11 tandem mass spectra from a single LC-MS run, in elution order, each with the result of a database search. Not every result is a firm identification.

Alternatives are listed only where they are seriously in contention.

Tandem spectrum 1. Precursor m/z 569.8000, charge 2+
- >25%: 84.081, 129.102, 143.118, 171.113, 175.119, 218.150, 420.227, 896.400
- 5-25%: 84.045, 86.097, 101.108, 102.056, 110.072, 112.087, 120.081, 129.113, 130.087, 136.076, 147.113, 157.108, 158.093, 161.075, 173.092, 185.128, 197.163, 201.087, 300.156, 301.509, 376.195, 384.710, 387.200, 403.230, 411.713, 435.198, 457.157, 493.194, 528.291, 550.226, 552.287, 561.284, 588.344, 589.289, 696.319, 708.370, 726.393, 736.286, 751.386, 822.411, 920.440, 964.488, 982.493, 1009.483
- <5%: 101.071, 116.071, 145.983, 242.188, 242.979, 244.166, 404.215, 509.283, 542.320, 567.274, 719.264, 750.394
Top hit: KLAEEYADAK isolated at M+1
How sure: probable
Elemental formula: C50H80N12O18 | Monoisotopic mass: 1136.5714 Da | Explained intensity: 40%
Identified fragments:
147.113 → y(1)
218.150 → y(2)
404.215 → y(4)
567.274 → y(5)
696.319 → y(6)
896.400 → y(8)
1009.483 → y(9)
242.188 → b(2)
920.440 → b(8)
129.102 → y(1)-H2O
130.087 → y(1)-NH3
101.108 → a(1)
84.045 → immonium E-H2O
84.081 → immonium K-NH3
86.097 → immonium L/I
102.056 → immonium E
136.076 → immonium Y

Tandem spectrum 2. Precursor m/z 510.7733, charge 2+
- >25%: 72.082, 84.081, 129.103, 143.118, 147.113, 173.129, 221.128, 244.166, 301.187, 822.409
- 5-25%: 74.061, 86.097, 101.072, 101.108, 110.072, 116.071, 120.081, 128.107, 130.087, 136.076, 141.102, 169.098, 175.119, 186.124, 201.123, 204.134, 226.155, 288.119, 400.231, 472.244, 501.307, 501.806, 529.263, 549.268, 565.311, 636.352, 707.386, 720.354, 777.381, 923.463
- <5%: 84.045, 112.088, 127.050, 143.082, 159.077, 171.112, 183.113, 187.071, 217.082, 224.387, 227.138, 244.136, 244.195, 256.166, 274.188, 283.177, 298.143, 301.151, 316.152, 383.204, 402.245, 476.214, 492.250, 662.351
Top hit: (+57.02)-TFKDIDPK
How sure: probable
Elemental formula: C46H73N11O15 | Monoisotopic mass: 1019.5288 Da | Explained intensity: 39%
Identified fragments:
147.113 → y(1)
244.166 → y(2)
159.077 → b(1)
549.268 → b(4)
662.351 → b(5)
777.381 → b(6)
129.103 → y(1)-H2O
130.087 → y(1)-NH3
226.155 → y(2)-H2O
227.138 → y(2)-NH3
472.244 → int. KDID
74.061 → immonium T
84.081 → immonium K-NH3
86.097 → immonium L/I
101.108 → immonium K
120.081 → immonium F

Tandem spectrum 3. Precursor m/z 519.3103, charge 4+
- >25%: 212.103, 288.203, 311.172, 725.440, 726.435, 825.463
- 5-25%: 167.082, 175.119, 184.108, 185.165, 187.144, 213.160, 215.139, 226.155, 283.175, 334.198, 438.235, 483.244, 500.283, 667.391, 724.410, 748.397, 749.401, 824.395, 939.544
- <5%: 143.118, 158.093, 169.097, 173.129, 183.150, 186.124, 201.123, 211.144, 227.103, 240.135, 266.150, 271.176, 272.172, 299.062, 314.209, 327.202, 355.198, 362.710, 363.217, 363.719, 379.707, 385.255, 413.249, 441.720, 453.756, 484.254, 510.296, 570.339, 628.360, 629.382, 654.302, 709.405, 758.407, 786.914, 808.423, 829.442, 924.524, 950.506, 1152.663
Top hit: VKGLPAPEKPLLAPAAKEDK isolated at M+2
How sure: unlikely
Identified fragments:
758.407 → y(7)
379.707 → y(7)++
829.442 → y(8)
1152.663 → y(11)
924.524 → y(9)-H2O
211.144 → b(2)-NH3

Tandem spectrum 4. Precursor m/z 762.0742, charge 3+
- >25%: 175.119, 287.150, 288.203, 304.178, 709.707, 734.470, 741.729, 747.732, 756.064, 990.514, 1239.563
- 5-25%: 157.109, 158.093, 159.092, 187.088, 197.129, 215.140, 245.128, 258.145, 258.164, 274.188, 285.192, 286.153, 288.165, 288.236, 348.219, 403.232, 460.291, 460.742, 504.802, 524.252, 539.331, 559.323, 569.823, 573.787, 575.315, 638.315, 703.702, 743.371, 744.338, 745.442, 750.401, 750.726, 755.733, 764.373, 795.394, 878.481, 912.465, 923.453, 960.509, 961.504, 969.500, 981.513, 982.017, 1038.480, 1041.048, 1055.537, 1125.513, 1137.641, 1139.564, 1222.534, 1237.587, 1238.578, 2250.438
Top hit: FRPSFERPEELAERPAPVR isolated at M+1
How sure: confident
Elemental formula: C102H159N31O29 | Monoisotopic mass: 2282.1920 Da | Explained intensity: 45%
Identified fragments:
175.119 → y(1)
274.188 → y(2)
539.331 → y(5)
348.219 → y(6)++
504.802 → y(9)++
1137.641 → y(10)
990.514 → y(17)++
304.178 → b(2)
764.373 → b(6)
460.742 → b(7)++
573.787 → b(9)++
638.315 → b(10)++
157.109 → y(1)-H2O
158.093 → y(1)-NH3
878.481 → y(8)-NH3
981.513 → y(17)-H2O++
982.017 → y(17)-NH3++
287.150 → b(2)-NH3
912.465 → b(15)-H2O++
755.733 → precursor-H2O+++
756.064 → precursor-NH3+++
197.129 → int. PV
286.153 → int. ER

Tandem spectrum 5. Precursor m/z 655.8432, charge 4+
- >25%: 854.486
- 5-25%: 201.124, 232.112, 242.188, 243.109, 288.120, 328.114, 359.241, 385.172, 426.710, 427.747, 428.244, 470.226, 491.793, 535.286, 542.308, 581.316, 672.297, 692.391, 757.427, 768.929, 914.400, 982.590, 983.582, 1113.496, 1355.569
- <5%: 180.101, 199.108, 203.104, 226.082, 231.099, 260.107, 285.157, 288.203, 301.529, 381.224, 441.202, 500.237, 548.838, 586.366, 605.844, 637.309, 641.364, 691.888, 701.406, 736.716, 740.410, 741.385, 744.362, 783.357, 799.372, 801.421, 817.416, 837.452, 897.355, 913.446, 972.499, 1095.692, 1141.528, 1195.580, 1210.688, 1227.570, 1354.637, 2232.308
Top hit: GLNQGDRVEN(+0.98)GPTADIKPGNNLALR
How sure: probable
Elemental formula: C109H182N36O39 | Monoisotopic mass: 2619.3365 Da | Explained intensity: 53%
Identified fragments:
288.203 → y(2)
359.241 → y(3)
586.366 → y(5)
757.427 → y(7)
854.486 → y(8)
427.747 → y(8)++
982.590 → y(9)
491.793 → y(9)++
1210.688 → y(11)
605.844 → y(11)++
641.364 → y(12)++
691.888 → y(13)++
740.410 → y(14)++
768.929 → y(15)++
736.716 → y(21)+++
817.416 → y(23)+++
285.157 → b(3)
1141.528 → b(11)
837.452 → y(8)-NH3
199.108 → int. PT
242.188 → int. IK
243.109 → int. NQ
288.120 → int. TAD
385.172 → int. PTAD

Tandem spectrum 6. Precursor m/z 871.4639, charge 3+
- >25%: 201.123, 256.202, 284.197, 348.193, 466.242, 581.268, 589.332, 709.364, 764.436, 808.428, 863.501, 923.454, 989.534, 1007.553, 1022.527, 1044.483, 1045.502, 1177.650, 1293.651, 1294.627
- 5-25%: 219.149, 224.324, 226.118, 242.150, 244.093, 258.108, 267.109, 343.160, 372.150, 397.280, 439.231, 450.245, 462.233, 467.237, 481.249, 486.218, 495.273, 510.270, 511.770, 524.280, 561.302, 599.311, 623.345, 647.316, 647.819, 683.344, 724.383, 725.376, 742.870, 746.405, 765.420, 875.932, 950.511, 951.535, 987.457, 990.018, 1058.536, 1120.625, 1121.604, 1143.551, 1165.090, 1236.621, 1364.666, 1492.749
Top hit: (+57.02)-IILTHEVSGLGAAGDVVDVKDGYAR
How sure: likely
Identified fragments:
466.242 → y(4)
581.268 → y(5)
709.364 → y(6)
808.428 → y(7)
923.454 → y(8)
462.233 → y(8)++
1022.527 → y(9)
511.770 → y(9)++
1121.604 → y(10)
561.302 → y(10)++
1236.621 → y(11)
1293.651 → y(12)
647.316 → y(12)++
1364.666 → y(13)
1492.749 → y(15)
1165.090 → y(23)++
284.197 → b(2)
397.280 → b(3)
764.436 → b(6)
863.501 → b(7)
1007.553 → b(9)
1120.625 → b(10)
1177.650 → b(11)
589.332 → b(11)++
746.405 → b(15)++
989.534 → b(9)-H2O
495.273 → b(9)-H2O++
256.202 → a(2)
242.150 → int. LGA
244.093 → int. AGD
267.109 → int. HE
343.160 → int. AGDV

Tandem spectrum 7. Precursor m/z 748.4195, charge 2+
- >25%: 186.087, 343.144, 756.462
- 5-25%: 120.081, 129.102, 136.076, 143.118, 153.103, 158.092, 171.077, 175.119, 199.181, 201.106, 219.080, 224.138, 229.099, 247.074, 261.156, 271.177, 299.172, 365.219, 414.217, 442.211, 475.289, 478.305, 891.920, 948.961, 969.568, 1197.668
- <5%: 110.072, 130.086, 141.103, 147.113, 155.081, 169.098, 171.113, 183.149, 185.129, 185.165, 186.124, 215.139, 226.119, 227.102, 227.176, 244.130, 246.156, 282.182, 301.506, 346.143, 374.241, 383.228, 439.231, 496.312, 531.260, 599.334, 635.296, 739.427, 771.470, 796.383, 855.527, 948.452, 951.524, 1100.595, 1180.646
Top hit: (+57.02)-AGIPMNVPALTINK
How sure: likely
Identified fragments:
147.113 → y(1)
261.156 → y(2)
374.241 → y(3)
475.289 → y(4)
756.462 → y(7)
855.527 → y(8)
969.568 → y(9)
1197.668 → y(11)
599.334 → y(11)++
186.087 → b(2)
299.172 → b(3)
129.102 → y(1)-H2O
130.086 → y(1)-NH3
244.130 → y(2)-NH3
1180.646 → y(11)-NH3
158.092 → a(2)
271.177 → a(3)
141.103 → int. PA-CO
143.118 → int. GI-CO
169.098 → int. PA
171.113 → int. GI
185.129 → int. AL
201.106 → int. PM-CO
215.139 → int. LT
229.099 → int. PM
282.182 → int. PAL
343.144 → int. PMN
383.228 → int. PALT
442.211 → int. PMNV
496.312 → int. PALTI

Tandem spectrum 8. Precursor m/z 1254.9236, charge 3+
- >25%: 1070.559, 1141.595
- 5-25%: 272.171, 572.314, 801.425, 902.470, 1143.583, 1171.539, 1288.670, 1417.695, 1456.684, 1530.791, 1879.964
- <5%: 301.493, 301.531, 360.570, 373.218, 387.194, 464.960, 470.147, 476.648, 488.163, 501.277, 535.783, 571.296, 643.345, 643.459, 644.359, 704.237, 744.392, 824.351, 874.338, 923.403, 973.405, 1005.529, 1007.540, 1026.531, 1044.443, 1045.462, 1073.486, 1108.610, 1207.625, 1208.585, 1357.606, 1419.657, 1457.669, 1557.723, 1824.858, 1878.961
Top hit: TFSADGEQHVVWVTDAEGDDALEFAPATGTAAGATPR isolated at M+2
How sure: confident
Elemental formula: C163H242N44O59 | Monoisotopic mass: 3759.7289 Da | Explained intensity: 74%
Identified fragments:
272.171 → y(2)
373.218 → y(3)
501.277 → y(5)
572.314 → y(6)
643.345 → y(7)
744.392 → y(8)
801.425 → y(9)
902.470 → y(10)
1070.559 → y(12)
535.783 → y(12)++
1141.595 → y(13)
571.296 → y(13)++
1288.670 → y(14)
1417.695 → y(15)
1530.791 → y(16)
973.405 → b(9)
1171.539 → b(11)
1357.606 → b(12)
1456.684 → b(13)
1557.723 → b(14)

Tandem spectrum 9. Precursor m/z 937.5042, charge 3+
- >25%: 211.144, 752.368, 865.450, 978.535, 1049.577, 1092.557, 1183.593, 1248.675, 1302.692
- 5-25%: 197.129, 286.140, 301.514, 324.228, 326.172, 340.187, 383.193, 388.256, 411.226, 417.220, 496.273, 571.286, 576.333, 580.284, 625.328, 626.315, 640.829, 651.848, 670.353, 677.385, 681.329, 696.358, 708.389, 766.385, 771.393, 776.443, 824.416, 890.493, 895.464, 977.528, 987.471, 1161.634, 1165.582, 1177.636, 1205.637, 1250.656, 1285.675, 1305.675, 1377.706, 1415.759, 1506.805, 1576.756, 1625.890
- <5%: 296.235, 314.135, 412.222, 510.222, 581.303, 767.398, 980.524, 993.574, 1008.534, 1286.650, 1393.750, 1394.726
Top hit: DGKGNVVTSEPVPLLPIDSNVTSTGAIK isolated at M+2
How sure: probable
Elemental formula: C122H206N32O43 | Monoisotopic mass: 2807.4917 Da | Explained intensity: 60%
Identified fragments:
388.256 → y(4)
576.333 → y(6)
677.385 → y(7)
776.443 → y(8)
890.493 → y(9)
977.528 → y(10)
1092.557 → y(11)
1205.637 → y(12)
1302.692 → y(13)
651.848 → y(13)++
1415.759 → y(14)
708.389 → y(14)++
1625.890 → y(16)
571.286 → b(6)
286.140 → b(6)++
670.353 → b(7)
771.393 → b(8)
987.471 → b(10)
1183.593 → b(12)
640.829 → b(13)++
1393.750 → b(14)
1506.805 → b(15)
1285.675 → y(13)-NH3
1165.582 → b(12)-H2O
1008.534 → b(20)-NH3++
197.129 → int. PV
211.144 → int. PL
314.135 → int. SEP
324.228 → int. PLL
326.172 → int. EPV
626.315 → int. PIDSNV
978.535 → y(10) 13C

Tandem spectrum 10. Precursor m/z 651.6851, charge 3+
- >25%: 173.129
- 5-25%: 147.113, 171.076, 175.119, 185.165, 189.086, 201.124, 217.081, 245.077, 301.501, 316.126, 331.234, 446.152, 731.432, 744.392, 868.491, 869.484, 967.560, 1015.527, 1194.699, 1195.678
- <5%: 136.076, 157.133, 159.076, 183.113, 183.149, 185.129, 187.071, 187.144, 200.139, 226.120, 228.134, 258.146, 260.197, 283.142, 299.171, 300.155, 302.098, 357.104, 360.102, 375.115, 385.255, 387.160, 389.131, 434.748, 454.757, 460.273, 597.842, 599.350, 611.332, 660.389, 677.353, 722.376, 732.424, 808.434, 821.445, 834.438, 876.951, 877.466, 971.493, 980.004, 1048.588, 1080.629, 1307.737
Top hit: SLGSDN(+0.98)AINIVHATVEALK
How sure: likely
Not ruled out: SLGSDNAIN(+0.98)IVHATVEALK [unlikely]; SLGSDNAINIVHATVEALK isolated at M+1 [unlikely]
Identified fragments, taking the likeliest candidate:
147.113 → y(1)
260.197 → y(2)
331.234 → y(3)
460.273 → y(4)
660.389 → y(6)
731.432 → y(7)
868.491 → y(8)
434.748 → y(8)++
967.560 → y(9)
1080.629 → y(10)
1194.699 → y(11)
597.842 → y(11)++
876.951 → y(17)++
201.124 → b(2)
258.146 → b(3)
183.113 → b(2)-H2O
173.129 → a(2)
157.133 → int. AI-CO
159.076 → int. N(+0.98)A-CO
185.129 → int. AI
187.071 → int. N(+0.98)A
200.139 → int. IN-CO
228.134 → int. IN
299.171 → int. AIN
300.155 → int. N(+0.98)AI
302.098 → int. DN(+0.98)A
375.115 → int. GSDN(+0.98)
389.131 → int. SDN(+0.98)A

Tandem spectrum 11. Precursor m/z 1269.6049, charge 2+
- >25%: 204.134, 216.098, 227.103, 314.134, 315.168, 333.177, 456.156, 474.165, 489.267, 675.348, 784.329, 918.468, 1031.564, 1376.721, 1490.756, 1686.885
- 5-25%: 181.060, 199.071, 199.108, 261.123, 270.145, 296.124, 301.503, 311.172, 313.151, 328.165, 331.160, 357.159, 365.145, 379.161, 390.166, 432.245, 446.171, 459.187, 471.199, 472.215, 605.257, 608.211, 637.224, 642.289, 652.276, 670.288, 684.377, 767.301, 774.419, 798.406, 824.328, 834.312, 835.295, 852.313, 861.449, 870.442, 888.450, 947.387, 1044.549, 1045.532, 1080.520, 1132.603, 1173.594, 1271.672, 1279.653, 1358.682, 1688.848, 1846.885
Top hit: SQYPESC(+57.02)PVNPFTLGSVWGVEK(+57.02)
How sure: likely
Identified fragments:
204.134 → y(1)
333.177 → y(2)
432.245 → y(3)
489.267 → y(4)
675.348 → y(5)
774.419 → y(6)
861.449 → y(7)
918.468 → y(8)
1031.564 → y(9)
1132.603 → y(10)
1279.653 → y(11)
1376.721 → y(12)
1490.756 → y(13)
1686.885 → y(15)
1080.520 → y(19)++
216.098 → b(2)
379.161 → b(3)
605.257 → b(5)
852.313 → b(7)
315.168 → y(2)-H2O
199.071 → b(2)-NH3
459.187 → b(4)-NH3
834.312 → b(7)-H2O
835.295 → b(7)-NH3
824.328 → a(7)
199.108 → int. PE-CO
227.103 → int. PE
261.123 → int. YP
296.124 → int. PES-H2O
311.172 → int. PVN
314.134 → int. PES
357.159 → int. C(+57.02)PV
390.166 → int. YPE
471.199 → int. C(+57.02)PVN
474.165 → int. PESC(+57.02)
670.288 → int. PESC(+57.02)PV

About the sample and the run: The biological source of the sample is Streptomyces peucetius subsp. caesius. The industrial Streptomyces peucetius strain G001 was engineered with aclarubicin and rhodomycin pathway genes and a dnrS deletion to produce N,N-dimethylated anthracyclines. Label-free quantitative proteomics of the engineered strain MAG304, grown in E1 medium and harvested after 2, 3 or 4 days, was used to check whether the P450 DoxA is abundant enough. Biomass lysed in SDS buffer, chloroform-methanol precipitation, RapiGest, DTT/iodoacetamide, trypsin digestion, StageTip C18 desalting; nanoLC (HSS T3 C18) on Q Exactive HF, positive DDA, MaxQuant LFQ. The protein sample was treated with trypsin for digestion. Instrument: Q Exactive HF, HCD.